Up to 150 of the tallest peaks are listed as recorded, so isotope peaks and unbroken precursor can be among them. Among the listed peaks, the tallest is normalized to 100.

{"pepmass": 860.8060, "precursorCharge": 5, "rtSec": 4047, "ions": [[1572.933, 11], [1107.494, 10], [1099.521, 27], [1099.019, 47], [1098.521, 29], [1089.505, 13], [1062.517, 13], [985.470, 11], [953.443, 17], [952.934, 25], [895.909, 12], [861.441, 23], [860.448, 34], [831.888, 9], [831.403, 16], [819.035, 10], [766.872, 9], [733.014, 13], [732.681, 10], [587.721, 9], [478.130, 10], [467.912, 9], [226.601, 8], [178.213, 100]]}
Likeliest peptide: VDLHTSGEHSELVQEENLSPGTQTPSNDK[GG]ASMLQEYSK, probability 60%
Interpreted peaks: 732.681 [y19^3] | 733.014 [y19^3 isotope] | 766.872 [b14^2] | 831.403 [b15^2] | 895.909 [b16^2] | 952.934 [b17^2] | 953.443 [b17^2 isotope] | 985.470 [y8] | 1089.505 [y19-18^2] | 1098.521 [y19^2] | 1099.019 [y19^2 isotope] | 1099.521 [y19^2 2nd isotope]

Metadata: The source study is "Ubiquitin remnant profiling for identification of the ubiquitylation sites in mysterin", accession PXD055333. The sample comes from Homo sapiens. Cleaved with trypsin. Mass spectrometer: Orbitrap Fusion Lumos. Fragmentation method: HCD.